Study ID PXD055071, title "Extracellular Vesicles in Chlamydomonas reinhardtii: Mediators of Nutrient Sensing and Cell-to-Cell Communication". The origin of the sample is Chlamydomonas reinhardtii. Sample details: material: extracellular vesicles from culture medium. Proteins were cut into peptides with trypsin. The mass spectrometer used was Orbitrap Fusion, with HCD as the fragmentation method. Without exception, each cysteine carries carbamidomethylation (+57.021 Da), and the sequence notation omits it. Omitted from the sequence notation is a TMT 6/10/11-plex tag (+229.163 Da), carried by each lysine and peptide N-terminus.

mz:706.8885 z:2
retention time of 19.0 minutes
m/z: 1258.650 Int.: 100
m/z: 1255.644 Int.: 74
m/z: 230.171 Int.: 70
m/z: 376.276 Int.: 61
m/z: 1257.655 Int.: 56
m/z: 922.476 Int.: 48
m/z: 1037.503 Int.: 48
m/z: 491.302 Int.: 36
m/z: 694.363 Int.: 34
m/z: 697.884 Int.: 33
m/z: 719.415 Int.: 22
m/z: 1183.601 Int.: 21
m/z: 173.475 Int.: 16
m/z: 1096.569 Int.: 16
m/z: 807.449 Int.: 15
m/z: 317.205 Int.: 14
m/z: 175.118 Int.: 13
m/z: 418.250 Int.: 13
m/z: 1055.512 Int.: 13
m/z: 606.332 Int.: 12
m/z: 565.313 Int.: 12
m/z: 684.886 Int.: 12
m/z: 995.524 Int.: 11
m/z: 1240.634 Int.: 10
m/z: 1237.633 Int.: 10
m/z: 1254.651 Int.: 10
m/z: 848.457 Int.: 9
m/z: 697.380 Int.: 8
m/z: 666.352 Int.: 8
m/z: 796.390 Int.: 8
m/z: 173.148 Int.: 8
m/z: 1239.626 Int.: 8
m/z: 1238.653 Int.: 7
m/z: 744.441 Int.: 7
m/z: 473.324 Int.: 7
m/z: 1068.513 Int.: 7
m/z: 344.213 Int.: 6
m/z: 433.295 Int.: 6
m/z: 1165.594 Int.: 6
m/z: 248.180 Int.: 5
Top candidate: STFEIDDK (very high)
Modifications: only the fixed ones; Formula: C57[13C]8H103N11[15N]2O21; Precursor mass error: +1.7 ppm; Explained intensity: 52%; Cleavages seen: 7 of 7; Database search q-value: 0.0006; From protein: Mitogen-activated protein kinase (CHLRE_12g508900v5, A8IKD6); Measured neutral mass: 1411.762 Da
Fragment annotation:
m/z: 1258.650 Int.: 100 (none)
m/z: 1255.644 Int.: 74 (none)
m/z: 230.171 Int.: 70 (intact tag)
m/z: 376.276 Int.: 61 (y(1))
m/z: 1257.655 Int.: 56 (none)
m/z: 922.476 Int.: 48 (b(6))
m/z: 1037.503 Int.: 48 (b(7))
m/z: 491.302 Int.: 36 (y(2))
m/z: 694.363 Int.: 34 (b(4))
m/z: 697.884 Int.: 33 (parent-H2O^2)
m/z: 719.415 Int.: 22 (y(4))
m/z: 1183.601 Int.: 21 (none)
m/z: 173.475 Int.: 16 (none)
m/z: 1096.569 Int.: 16 (y(7))
m/z: 807.449 Int.: 15 (b(5))
m/z: 317.205 Int.: 14 (b(1))
m/z: 175.118 Int.: 13 (none)
m/z: 418.250 Int.: 13 (b(2))
m/z: 1055.512 Int.: 13 (none)
m/z: 606.332 Int.: 12 (y(3))
m/z: 565.313 Int.: 12 (b(3))
m/z: 684.886 Int.: 12 (none)
m/z: 995.524 Int.: 11 (y(6))
m/z: 1240.634 Int.: 10 (none)
m/z: 1237.633 Int.: 10 (none)
m/z: 1254.651 Int.: 10 (none)
m/z: 848.457 Int.: 9 (y(5))
m/z: 697.380 Int.: 8 (none)
m/z: 666.352 Int.: 8 (none)
m/z: 796.390 Int.: 8 (none)
m/z: 173.148 Int.: 8 (none)
m/z: 1239.626 Int.: 8 (none)
m/z: 1238.653 Int.: 7 (none)
m/z: 744.441 Int.: 7 (none)
m/z: 473.324 Int.: 7 (none)
m/z: 1068.513 Int.: 7 (none)
m/z: 344.213 Int.: 6 (none)
m/z: 433.295 Int.: 6 (none)
m/z: 1165.594 Int.: 6 (none)
m/z: 248.180 Int.: 5 (none)